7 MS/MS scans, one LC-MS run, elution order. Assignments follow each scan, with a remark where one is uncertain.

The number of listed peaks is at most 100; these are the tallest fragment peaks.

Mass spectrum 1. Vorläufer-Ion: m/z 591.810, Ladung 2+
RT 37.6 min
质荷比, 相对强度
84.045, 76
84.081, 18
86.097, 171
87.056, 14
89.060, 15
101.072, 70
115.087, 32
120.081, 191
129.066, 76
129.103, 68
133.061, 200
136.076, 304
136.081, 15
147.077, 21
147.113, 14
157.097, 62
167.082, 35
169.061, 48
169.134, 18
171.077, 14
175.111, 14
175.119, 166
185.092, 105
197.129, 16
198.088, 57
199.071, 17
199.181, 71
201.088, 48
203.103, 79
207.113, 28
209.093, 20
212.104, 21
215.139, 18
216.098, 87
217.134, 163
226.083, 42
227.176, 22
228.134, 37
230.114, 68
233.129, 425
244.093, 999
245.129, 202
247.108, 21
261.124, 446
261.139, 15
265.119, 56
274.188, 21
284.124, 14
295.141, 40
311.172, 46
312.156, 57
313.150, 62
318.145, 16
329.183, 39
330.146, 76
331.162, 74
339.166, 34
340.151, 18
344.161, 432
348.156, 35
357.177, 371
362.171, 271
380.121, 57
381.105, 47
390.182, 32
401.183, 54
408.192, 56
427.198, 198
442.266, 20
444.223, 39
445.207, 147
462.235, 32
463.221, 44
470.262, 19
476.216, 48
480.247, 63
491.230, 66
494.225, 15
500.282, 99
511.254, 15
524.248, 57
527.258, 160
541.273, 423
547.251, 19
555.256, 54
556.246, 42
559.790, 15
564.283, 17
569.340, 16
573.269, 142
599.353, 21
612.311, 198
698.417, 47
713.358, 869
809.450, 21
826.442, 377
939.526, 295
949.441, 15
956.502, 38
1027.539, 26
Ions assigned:
ion	m/z
immonium Q-NH3	84.05
immonium L/I	86.10
immonium Q	101.07
y1	175.12
int(IT-H2O)	197.13
int(LI-CO)	199.18
int(IT)	215.14
a2	216.10
b2-H2O	226.08
int(LI)	227.18
b2	244.09
a3	329.18
b3-H2O	339.17
b3-NH3	340.15
b3	357.18
y4-NH3	427.20
a4	442.27
y4	444.22
b4	470.26
y5-NH3	524.25
y5	541.27
y6	612.31
y7	713.36
y8	826.44
y9	939.53
Rank 1: N[Deamidated]QLITAPGPDR
P(correct): 65%
Other possibilities: NQ[Deamidated]LITAPGPDR - 35%
Taxon: Synechocystis sp.
Neutral mass: 1181.605 Da

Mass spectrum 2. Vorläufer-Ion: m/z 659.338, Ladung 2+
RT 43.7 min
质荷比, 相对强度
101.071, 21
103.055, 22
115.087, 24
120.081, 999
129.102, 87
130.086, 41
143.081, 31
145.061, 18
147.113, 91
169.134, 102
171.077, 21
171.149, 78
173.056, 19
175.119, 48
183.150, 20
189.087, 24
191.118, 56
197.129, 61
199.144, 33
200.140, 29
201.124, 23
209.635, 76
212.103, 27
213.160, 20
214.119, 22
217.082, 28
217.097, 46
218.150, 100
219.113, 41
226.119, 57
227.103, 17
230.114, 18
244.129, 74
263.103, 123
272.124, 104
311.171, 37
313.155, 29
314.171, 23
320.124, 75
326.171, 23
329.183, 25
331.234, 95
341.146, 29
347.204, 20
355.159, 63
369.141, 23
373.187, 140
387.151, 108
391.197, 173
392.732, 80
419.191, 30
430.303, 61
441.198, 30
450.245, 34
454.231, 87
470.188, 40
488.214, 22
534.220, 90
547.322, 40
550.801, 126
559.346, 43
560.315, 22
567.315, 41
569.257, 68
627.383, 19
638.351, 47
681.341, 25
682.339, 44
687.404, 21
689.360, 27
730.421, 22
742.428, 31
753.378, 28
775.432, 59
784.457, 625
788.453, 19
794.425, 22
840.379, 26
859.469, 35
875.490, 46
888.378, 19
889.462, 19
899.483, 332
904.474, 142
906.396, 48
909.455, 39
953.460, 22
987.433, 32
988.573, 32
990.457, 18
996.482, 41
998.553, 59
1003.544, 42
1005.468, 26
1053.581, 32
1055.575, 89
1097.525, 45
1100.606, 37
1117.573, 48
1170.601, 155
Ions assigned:
ion	m/z
immonium Q	101.07
immonium F	120.08
y1-H2O	129.10
y1-NH3	130.09
int(N[Deamidated]G-CO)	145.06
y1	147.11
int(N[Deamidated]G)	173.06
y2-H2O	200.14
y2-NH3	201.12
int(VL)	213.16
y2	218.15
int(PQ)	226.12
b2	263.10
int(N[Deamidated]GV)	272.12
b3	320.12
y3	331.23
int(DPQ)	341.15
int(PQE)	355.16
int(N[Deamidated]GVD)	387.15
a4	391.20
y7^2	392.73
b4	419.19
y4	430.30
y8^2	450.25
int(PQEV)	454.23
int(DPQE)	470.19
b5	534.22
y5	559.35
int(PQEVL)	567.32
int(PQEVLA)	638.35
y6	687.40
y7	784.46
b8	888.38
y8	899.48
y9	998.55
y10	1055.58
y11	1170.60
Rank 1: FN[Deamidated]GVDPQEVLAK
P(correct): 99%
Share of listed intensity explained: 62%
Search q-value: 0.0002
Taxon: Synechocystis sp.
Neutral mass: 1316.661 Da

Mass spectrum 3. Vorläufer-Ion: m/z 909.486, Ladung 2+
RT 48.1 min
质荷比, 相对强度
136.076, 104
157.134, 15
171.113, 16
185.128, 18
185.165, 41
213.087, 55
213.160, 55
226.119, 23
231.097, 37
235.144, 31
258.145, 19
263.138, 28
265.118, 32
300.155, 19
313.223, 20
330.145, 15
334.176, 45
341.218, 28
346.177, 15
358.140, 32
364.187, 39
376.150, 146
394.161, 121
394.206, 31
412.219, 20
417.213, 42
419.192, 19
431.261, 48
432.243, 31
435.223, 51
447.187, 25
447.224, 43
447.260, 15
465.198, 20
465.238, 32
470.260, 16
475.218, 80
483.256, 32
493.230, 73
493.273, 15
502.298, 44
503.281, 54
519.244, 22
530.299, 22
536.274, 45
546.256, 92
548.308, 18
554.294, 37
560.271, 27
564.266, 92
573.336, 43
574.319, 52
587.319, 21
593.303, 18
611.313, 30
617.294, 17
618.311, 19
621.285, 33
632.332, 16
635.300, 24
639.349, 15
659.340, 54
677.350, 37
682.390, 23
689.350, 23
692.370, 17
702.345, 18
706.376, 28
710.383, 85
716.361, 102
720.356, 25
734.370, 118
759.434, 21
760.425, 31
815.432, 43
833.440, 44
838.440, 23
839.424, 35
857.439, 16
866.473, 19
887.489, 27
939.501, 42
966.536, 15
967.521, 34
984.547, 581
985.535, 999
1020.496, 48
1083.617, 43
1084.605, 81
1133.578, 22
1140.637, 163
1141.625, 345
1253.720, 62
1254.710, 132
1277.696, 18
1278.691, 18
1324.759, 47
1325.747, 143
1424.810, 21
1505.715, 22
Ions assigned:
ion	m/z
immonium Y	136.08
int(AL-CO)	157.13
int(VA)	171.11
int(AL)	185.13
b2-H2O	213.09
int(PGA)	226.12
b2	231.10
int(YV-CO)	235.14
y2-H2O	258.15
int(YV)	263.14
int(TY)	265.12
int(YVA)	334.18
int(VALG)	341.22
int(TYV-H2O)	346.18
int(TYV)	364.19
b3-H2O	376.15
b3	394.16
int(PGASV)	412.22
y4	432.24
int(TYVA)	435.22
int(YVAL)	447.26
a4	465.24
b4-H2O	475.22
int(PGASVA)	483.26
b4	493.23
y11^2	493.27
y5	503.28
a5	536.27
b5-H2O	546.26
b5	564.27
y6	574.32
b6-H2O	659.34
b6	677.35
a7	706.38
b7-H2O	716.36
b7	734.37
y8	760.43
b8-H2O	815.43
b8	833.44
y11-H2O	967.52
y11	985.54
y12	1084.61
y13	1141.63
y14	1254.71
y15	1325.75
y16	1424.81
Rank 1: ETYVALGVPGASVAAGVQ[Deamidated]K
P(correct): 45%
Other possibilities: another sequence or form - 55%
Neutral mass: 1816.957 Da

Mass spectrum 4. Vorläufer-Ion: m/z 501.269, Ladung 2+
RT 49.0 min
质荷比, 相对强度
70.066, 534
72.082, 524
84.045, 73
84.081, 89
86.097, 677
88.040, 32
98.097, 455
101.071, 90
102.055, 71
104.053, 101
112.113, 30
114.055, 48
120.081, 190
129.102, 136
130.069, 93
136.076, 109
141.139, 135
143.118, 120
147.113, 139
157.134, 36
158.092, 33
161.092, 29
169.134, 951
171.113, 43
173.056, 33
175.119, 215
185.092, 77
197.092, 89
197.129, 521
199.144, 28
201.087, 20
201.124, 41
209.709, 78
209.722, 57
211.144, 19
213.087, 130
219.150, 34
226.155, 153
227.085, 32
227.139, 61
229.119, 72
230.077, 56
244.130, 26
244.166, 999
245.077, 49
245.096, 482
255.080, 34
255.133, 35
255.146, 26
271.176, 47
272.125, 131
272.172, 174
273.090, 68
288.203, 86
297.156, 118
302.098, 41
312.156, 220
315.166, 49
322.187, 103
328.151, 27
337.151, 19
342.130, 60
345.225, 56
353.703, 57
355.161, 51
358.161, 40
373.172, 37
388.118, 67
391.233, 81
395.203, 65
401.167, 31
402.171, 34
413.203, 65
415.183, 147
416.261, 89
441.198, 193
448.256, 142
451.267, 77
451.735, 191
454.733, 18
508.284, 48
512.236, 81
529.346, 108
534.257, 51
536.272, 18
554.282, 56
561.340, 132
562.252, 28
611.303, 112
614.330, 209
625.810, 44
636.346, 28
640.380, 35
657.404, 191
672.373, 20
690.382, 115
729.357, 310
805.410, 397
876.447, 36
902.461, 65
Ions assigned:
ion	m/z
immonium P	70.07
immonium V	72.08
immonium E-H2O	84.05
immonium K-NH3	84.08
immonium L/I	86.10
immonium D	88.04
a1	98.10
immonium E	102.06
immonium F	120.08
y1-H2O	129.10
int(LG-CO)	143.12
y1	147.11
a2	169.13
int(LG)	171.11
b2	197.13
y2-H2O	226.16
y2-NH3	227.14
y2	244.17
int(DE)	245.08
b3	312.16
int(DEL)	358.16
y3	391.23
a4	413.20
int(DELG)	415.18
b4	441.20
y4	448.26
b5-H2O	536.27
b5	554.28
y5	561.34
b6	611.30
y6-H2O	672.37
y6	690.38
y7	805.41
y8	876.45
Rank 1: [Delta:H(2)C(2)]-VADELGFPK
P(correct): 75%
Other possibilities: another sequence or form - 25%
Neutral mass: 1000.523 Da

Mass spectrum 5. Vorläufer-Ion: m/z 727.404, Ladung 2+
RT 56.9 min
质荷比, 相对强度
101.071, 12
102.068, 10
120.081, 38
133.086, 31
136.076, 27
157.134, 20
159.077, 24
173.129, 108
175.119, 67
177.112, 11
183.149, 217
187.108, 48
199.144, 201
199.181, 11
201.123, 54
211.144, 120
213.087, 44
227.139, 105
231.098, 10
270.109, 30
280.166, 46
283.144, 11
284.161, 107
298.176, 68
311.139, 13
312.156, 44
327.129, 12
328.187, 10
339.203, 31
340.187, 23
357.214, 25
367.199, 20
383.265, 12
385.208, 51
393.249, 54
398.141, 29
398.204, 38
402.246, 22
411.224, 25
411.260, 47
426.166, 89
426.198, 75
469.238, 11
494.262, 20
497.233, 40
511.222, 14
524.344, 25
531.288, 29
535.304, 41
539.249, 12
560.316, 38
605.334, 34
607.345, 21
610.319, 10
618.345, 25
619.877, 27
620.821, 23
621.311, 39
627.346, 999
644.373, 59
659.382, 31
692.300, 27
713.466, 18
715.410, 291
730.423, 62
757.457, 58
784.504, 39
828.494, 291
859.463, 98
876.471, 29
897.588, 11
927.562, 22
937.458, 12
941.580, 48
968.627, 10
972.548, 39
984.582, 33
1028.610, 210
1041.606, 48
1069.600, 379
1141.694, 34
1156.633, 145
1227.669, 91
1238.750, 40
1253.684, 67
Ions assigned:
ion	m/z
immonium Q	101.07
y1	175.12
a2	199.14
b2	227.14
b3	284.16
int(PIE)	340.19
a4	357.21
b4-H2O	367.20
b4	385.21
int(PIEA)	411.22
y10^2	535.30
y5	560.32
y12-H2O^2	605.33
y6	659.38
y7	730.42
y8	859.46
y9	972.55
y10	1069.60
y12	1227.67
Rank 1: [Delta:H(2)C(2)]-SLGTPIEAVAQSVR
P(correct): 70%
Other possibilities: another sequence or form - 30%
Neutral mass: 1452.793 Da

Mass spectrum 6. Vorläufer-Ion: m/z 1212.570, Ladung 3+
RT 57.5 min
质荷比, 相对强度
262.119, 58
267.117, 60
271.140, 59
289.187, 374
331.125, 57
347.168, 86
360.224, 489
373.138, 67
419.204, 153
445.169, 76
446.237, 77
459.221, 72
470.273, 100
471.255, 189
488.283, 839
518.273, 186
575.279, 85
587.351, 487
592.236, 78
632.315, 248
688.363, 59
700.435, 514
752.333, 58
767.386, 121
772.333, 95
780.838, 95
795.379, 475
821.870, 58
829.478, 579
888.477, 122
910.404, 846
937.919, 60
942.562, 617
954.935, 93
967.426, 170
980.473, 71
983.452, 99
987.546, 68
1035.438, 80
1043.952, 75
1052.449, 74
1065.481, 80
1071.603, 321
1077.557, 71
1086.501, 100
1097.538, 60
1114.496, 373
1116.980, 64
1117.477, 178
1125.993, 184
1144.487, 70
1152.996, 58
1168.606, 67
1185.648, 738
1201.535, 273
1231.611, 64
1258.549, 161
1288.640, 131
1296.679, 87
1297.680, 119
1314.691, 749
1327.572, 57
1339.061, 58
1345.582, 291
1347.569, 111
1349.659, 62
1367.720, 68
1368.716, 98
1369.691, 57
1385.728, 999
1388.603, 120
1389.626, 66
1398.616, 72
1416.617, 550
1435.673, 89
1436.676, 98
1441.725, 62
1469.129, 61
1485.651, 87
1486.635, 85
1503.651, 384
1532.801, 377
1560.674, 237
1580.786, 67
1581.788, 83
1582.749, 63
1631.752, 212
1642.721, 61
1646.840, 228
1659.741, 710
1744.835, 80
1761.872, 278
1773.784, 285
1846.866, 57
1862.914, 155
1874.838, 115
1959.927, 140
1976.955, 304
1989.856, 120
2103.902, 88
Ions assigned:
ion	m/z
int(NF)	262.12
int(GVN)	271.14
y3	289.19
int(NTN[Deamidated])	331.13
y4	360.22
int(ENE)	373.14
b3	419.20
int(NTN[Deamidated]N)	445.17
y5-NH3	471.26
y5	488.28
b4	518.27
y6	587.35
b5	632.32
y7	700.44
b14^2	752.33
a6	767.39
b15-NH3^2	772.33
b15^2	780.84
b6	795.38
y8	829.48
b7	910.40
b18^2	937.92
y9	942.56
b8	967.43
y18-NH3^2	980.47
b20^2	1052.45
y10	1071.60
a9	1086.50
b9	1114.50
b21-H2O^2	1116.98
b21-NH3^2	1117.48
b21^2	1125.99
b22-NH3^2	1153.00
y11	1185.65
b10	1201.54
b11	1258.55
y12-H2O	1296.68
y12-H2O isotope	1297.68
y12	1314.69
b12-H2O	1327.57
b25-NH3^2	1339.06
b12	1345.58
b25^2	1347.57
y13-H2O	1367.72
y13-H2O isotope	1368.72
y13	1385.73
b13-H2O	1398.62
b13	1416.62
b14-H2O	1485.65
b14-NH3	1486.64
b14	1503.65
y14	1532.80
b15	1560.67
a16	1631.75
b16-NH3	1642.72
y15	1646.84
b16	1659.74
y16	1761.87
b17	1773.78
y17	1862.91
b18	1874.84
y18-NH3	1959.93
y18	1976.96
b19	1989.86
b20	2103.90
Rank 1: FDRVNYN[Deamidated]GFSGSASGVNTN[Deamidated]NFAENELELVQAAAK
P(correct): 90%
Other possibilities: FDRVNYN[Deamidated]GFSGSASGVNTNN[Deamidated]FAENELELVQAAAK - 5%
Share of listed intensity explained: 86%
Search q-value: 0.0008
Taxon: Synechocystis sp.
Neutral mass: 3634.688 Da

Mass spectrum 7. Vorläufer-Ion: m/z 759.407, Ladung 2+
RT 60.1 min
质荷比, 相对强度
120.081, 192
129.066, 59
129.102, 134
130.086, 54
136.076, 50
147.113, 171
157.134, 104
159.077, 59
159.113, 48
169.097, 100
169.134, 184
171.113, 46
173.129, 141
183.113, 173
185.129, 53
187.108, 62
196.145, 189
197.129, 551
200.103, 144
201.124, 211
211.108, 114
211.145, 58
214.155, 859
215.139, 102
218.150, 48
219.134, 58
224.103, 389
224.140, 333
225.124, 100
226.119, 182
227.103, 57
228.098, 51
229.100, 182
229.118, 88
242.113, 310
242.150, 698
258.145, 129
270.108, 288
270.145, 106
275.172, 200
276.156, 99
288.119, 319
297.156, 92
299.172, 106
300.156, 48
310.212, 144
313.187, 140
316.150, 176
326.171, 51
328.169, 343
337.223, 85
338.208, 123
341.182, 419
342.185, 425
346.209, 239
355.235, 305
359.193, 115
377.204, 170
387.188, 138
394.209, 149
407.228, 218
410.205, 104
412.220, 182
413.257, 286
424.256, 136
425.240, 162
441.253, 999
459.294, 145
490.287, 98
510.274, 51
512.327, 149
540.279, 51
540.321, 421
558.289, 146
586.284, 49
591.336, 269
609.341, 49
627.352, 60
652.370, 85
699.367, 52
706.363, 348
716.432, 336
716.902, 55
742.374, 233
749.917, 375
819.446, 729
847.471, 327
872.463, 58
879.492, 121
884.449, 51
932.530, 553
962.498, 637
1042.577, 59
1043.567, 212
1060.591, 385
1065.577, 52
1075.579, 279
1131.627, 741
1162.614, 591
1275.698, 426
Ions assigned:
ion	m/z
y1-H2O	129.10
y1-NH3	130.09
y1	147.11
b2	159.08
y2-H2O	258.15
b3-H2O	270.11
y2	276.16
b3	288.12
int(VAQ)	299.17
int(T[Formyl]VA)	300.16
int(AQI)	313.19
int(ST[Formyl]V)	316.15
int(QII)	355.24
y3-H2O	359.19
y3	377.20
b4	387.19
y4	490.29
a6	558.29
b6	586.28
y5	591.34
b7	699.37
y6	706.36
y7	819.45
y8	932.53
y9-H2O	1042.58
y9-NH3	1043.57
y9	1060.59
y10	1131.63
Rank 1: AST[Formyl]VAQIIDTLTEK
P(correct): 70%
Other possibilities: AS[Formyl]TVAQIIDTLTEK - 15%; another sequence or form - 15%
Taxon: Synechocystis sp.
Neutral mass: 1516.799 Da

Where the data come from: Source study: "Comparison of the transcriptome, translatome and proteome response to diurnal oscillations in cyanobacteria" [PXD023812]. Taxonomy: Synechocystis sp. PCC 6803 substr. GT-I. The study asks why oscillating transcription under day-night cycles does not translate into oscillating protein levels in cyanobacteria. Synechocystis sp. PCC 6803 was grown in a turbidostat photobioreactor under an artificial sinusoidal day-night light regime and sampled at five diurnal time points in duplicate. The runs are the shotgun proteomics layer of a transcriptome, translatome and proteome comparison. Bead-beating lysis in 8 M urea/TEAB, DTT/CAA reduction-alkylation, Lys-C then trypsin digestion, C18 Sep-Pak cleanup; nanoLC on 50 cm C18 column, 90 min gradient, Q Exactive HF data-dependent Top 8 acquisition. Sample details: strain: PCC 6803 substrain GT-I; material: cells; medium: BG-11; setting: turbidostat photobioreactor, artificial day-night light regime, 7% CO2. Proteolysis was carried out with trypsin. Instrument: Q Exactive HF (fragmentation by HCD).